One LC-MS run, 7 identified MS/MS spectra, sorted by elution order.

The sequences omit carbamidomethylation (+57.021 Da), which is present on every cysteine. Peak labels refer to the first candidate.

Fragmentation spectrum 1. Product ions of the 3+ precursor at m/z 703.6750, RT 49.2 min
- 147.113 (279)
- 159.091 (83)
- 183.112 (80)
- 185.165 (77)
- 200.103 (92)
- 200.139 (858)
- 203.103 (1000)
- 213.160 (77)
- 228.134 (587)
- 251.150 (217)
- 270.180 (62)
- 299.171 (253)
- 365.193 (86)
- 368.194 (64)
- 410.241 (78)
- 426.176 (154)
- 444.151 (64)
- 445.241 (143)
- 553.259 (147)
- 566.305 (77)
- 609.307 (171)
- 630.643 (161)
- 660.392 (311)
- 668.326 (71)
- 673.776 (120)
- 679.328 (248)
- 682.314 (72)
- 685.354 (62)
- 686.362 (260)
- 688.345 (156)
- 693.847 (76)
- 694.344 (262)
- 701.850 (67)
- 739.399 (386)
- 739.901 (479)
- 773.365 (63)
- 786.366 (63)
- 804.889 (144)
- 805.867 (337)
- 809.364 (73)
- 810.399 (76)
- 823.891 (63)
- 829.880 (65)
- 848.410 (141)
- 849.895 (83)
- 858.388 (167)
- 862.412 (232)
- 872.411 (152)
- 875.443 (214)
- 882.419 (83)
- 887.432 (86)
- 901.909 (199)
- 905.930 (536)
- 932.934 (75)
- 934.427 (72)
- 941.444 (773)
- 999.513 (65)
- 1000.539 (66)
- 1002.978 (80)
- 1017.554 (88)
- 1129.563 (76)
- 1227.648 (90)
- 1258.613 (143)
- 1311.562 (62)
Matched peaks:
147.113  y1 +K
553.259  y4 +DQY
882.419  y7 +SIE
1311.562  y11
805.867  y14(2+) +GNK
862.412  y15(2+) +I
905.930  y16(2+) +S
941.444  y17(2+) +A
228.134  b2 +NL
299.171  b3 +A
932.934  y17-17(2+)
368.194  b4-18
200.139  a2
Candidate peptides:
- NLASIGNKGEDQSIEDQYK: very strong, 99%
Species: Homo sapiens

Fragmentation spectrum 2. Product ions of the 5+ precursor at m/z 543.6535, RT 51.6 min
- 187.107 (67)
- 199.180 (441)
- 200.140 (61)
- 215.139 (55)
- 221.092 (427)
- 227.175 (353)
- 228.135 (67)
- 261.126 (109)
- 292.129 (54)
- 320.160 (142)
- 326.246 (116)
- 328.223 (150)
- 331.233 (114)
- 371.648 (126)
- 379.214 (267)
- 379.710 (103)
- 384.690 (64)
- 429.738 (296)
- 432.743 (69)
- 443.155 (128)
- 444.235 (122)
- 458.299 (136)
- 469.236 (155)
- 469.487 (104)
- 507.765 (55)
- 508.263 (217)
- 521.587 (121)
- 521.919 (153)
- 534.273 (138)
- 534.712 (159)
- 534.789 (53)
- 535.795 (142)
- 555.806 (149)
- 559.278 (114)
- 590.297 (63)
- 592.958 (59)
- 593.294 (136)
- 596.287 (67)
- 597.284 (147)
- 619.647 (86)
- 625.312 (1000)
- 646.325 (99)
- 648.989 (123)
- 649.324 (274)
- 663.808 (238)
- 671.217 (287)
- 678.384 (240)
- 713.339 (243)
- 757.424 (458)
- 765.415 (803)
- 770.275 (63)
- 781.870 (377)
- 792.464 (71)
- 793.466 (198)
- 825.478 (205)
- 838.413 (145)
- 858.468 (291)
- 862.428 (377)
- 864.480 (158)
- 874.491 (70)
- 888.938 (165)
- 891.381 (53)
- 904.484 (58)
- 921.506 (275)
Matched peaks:
663.808  y9(2+)
713.339  y10(2+) +V
781.870  y11(2+) +H
521.587  y11(3+)
838.413  y12(2+) +I
559.278  y12(3+)
888.938  y13(2+) +T
592.958  y13(3+)
625.312  y14(3+) +P
648.989  y15(3+) +A
671.217  b5
521.919  y11(3+) 13C
649.324  y15(3+) 13C
Candidate peptides:
- FTM[+15.9949]DCVAPTIHVYEHHENRWR: strong, 90%
Species: Homo sapiens

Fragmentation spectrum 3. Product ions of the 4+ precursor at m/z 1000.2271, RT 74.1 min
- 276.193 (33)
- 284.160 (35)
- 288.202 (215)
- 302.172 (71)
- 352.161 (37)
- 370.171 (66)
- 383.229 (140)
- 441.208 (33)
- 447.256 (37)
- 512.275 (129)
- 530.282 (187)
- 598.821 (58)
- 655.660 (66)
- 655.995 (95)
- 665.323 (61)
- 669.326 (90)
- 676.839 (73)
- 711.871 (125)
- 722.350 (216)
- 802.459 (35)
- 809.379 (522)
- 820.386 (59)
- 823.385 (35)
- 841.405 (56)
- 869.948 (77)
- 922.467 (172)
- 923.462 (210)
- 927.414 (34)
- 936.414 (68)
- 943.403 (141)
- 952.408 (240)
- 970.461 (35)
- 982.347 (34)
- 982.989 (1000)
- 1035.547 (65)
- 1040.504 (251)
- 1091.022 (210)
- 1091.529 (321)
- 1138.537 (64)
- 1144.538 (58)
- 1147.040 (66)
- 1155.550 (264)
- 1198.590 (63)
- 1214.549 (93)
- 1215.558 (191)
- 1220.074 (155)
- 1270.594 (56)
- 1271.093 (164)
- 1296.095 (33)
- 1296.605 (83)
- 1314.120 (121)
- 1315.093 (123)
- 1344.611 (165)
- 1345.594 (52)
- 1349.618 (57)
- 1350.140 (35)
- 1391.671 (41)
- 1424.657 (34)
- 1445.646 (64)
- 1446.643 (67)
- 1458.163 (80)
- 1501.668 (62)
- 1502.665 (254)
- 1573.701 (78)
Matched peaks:
288.202  y2 +LR
598.821  y10(2+)
711.871  y12(2+) +PE
869.948  y15(2+) +TSQ
982.989  y17(2+) +PE
655.660  y17(3+)
1040.504  y18(2+) +D
1091.022  y19(2+) +T
1155.550  y20(2+) +E
1220.074  y21(2+) +E
1270.594  y22(2+) +T
1314.120  y23(2+) +S
1349.618  y24(2+) +A
302.172  b3 +TLS
530.282  b5 +VE
1198.590  b11
1147.040  y20-17(2+)
284.160  b3-18
383.229  b4-18
512.275  b5-18
441.208  internal-PSQQ
655.995  y17(3+) 13C
1091.529  y19(2+) 13C
1271.093  y22(2+) 13C
Candidate peptides:
- TLSVEPSQQLDTASTEETDPETSQPEPNRPSELDLR at M+1: strong, 90%
Species: Homo sapiens

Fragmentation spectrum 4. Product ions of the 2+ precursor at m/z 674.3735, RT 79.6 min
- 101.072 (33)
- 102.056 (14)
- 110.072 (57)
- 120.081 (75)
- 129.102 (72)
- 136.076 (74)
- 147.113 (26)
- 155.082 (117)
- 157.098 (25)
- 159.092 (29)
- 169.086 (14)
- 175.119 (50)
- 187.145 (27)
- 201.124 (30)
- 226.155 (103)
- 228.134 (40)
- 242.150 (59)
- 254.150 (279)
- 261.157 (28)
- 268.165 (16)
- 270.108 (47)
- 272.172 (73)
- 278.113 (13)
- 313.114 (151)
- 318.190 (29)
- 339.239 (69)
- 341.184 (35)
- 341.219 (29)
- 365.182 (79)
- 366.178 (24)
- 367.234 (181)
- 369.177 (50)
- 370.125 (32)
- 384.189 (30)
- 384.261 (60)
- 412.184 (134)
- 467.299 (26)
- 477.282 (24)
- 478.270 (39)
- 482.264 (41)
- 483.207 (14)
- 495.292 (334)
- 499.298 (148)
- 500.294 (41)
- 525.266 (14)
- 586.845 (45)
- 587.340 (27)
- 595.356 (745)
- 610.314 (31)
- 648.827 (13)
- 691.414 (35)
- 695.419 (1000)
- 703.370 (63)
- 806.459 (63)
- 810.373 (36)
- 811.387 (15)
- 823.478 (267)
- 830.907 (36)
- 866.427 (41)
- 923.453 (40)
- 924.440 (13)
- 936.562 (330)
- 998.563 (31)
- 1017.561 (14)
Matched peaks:
175.119  y1 +R
499.298  y5
695.419  y7 +PV
823.478  y8 +Q
936.562  y9 +L
595.356  y12(2+) +PGV
313.114  b3 +[+43.0058]-DPG
412.184  b4 +V
525.266  b5 +L
806.459  y8-17
586.845  y12-17(2+)
384.189  a4
129.102  internal-GV-28
155.082  internal-PG
157.098  internal-GV
228.134  internal-LGG
242.150  internal-LQ
254.150  internal-PGV
268.165  internal-PLG
341.219  internal-VLQ
367.234  internal-PGVL
495.292  internal-PGVLQ
101.072  immonium Q
Candidate peptides:
- [+43.0058]-DPGVLQPVPLGGR: very strong, 99%
Species: Homo sapiens

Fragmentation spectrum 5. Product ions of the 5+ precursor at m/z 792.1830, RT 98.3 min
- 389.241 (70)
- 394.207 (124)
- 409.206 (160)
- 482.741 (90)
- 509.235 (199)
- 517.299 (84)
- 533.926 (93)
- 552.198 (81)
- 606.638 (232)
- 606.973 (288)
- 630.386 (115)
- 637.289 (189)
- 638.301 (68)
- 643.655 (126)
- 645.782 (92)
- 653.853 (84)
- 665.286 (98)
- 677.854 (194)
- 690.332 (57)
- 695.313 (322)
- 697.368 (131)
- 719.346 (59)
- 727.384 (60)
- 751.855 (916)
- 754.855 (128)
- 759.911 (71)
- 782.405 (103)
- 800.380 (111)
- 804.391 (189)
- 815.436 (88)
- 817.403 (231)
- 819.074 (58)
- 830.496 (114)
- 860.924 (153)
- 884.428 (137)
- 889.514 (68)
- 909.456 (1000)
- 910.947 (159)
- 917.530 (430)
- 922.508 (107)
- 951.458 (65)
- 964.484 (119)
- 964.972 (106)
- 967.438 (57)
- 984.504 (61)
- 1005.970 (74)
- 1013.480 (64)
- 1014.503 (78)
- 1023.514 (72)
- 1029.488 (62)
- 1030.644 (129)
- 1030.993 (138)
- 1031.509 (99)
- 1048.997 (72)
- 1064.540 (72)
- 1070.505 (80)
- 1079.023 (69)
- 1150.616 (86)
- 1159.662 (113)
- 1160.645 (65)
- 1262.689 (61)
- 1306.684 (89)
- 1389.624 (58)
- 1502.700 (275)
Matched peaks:
690.332  y12(2+)
754.855  y13(2+) +E
804.391  y14(2+) +V
860.924  y15(2+) +L
909.456  y16(2+) +P
606.638  y16(3+)
1030.993  y18(2+) +DQ
645.782  b12(2+)
1389.624  b13 +V
695.313  b13(2+)
1502.700  b14 +L
751.855  b14(2+)
800.380  b15(2+) +P
533.926  b15(3+)
884.428  b17(2+) +PA
1005.970  b19(2+) +QD
964.484  y17-18(2+)
964.972  y17-17(2+)
394.207  internal-PPAQ
509.235  internal-PPAQD
606.973  y16(3+) 13C
Candidate peptides:
- DGHLDGSEVGHWVLPPAQDQPLVEANHLLHESDTDK at M+1: strong, 90%
Species: Homo sapiens

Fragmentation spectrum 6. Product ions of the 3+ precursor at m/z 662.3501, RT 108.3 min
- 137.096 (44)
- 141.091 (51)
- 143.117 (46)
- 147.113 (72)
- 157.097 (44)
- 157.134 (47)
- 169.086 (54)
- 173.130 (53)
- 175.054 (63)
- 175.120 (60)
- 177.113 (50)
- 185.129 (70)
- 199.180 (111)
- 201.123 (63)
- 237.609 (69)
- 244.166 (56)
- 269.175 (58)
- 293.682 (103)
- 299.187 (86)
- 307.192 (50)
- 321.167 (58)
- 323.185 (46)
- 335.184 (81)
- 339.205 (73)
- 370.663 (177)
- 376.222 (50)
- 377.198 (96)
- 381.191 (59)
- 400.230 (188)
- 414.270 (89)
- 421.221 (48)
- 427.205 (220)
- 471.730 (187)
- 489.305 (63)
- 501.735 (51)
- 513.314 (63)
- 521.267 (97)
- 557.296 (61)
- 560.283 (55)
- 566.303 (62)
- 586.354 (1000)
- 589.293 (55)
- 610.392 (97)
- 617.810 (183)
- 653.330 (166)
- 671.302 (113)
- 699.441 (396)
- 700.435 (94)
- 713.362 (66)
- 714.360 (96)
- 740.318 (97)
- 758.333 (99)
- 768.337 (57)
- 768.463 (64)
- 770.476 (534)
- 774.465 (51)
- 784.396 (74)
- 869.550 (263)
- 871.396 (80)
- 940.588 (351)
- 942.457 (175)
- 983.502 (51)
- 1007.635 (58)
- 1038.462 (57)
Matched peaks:
147.113  y1 +K
376.222  y3 +QT
489.305  y4 +L
586.354  y5 +P
293.682  y5(2+)
699.441  y6 +L
770.476  y7 +A
869.550  y8 +V
940.588  y9 +A
175.054  b1 +[+43.0058]-M
339.205  internal-PLQ
Candidate peptides:
- [+43.0058]-MPSESAAQSLAVALPLQTK: very strong, 99%
Species: Homo sapiens

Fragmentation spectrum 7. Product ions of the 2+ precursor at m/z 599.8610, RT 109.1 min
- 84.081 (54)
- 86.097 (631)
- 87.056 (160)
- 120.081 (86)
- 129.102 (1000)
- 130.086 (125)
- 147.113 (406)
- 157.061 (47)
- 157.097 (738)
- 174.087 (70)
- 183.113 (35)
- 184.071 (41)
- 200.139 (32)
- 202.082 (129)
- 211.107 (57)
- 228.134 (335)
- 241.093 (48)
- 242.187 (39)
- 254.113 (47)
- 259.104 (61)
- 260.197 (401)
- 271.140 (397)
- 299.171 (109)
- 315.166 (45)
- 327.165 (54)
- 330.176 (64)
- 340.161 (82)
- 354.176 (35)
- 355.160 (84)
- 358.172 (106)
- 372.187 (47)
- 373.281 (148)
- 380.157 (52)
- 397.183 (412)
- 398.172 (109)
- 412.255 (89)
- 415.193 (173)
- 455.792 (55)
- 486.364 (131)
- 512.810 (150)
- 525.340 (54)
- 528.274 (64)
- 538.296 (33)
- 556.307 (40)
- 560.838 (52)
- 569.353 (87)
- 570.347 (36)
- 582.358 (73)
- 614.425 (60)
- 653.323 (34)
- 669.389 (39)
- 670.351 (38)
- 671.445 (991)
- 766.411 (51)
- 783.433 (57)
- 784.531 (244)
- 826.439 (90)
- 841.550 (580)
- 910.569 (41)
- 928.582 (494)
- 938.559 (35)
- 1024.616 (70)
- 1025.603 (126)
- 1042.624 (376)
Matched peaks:
147.113  y1 +K
260.197  y2 +L
373.281  y3 +I
486.364  y4 +L
614.425  y5 +Q
671.445  y6 +G
784.531  y7 +L
841.550  y8 +G
928.582  y9 +S
1042.624  y10 +N
157.097  b1 +[+43.0058]-L
271.140  b2 +N
358.172  b3 +S
415.193  b4 +G
528.274  b5 +L
826.439  b8 +GQL
130.086  y1-17
242.187  y2-18
910.569  y9-18
455.792  y9-18(2+)
1024.616  y10-18
1025.603  y10-17
512.810  y10-18(2+)
254.113  b2-17
340.161  b3-18
397.183  b4-18
129.102  a1
330.176  a3
174.087  internal-NS-28
184.071  internal-NS-18
202.082  internal-NS
228.134  internal-GLG
241.093  internal-NSG-18
259.104  internal-NSG
299.171  internal-LGQ
315.166  internal-SGLG
372.187  internal-NSGL
412.255  internal-LGQL
84.081  immonium K-17
86.097  immonium L/I
87.056  immonium N
Candidate peptides:
- [+43.0058]-LNSGLGQLILK: very strong, 99%
Species: Homo sapiens

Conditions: The sample under study is from Homo sapiens. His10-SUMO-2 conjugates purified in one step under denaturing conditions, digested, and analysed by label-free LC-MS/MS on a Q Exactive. Recorded for this sample: strain: U2OS; extract: His10-SUMO-2 conjugate purification (denaturing). Proteolytic enzyme: trypsin. Fragmentation: HCD.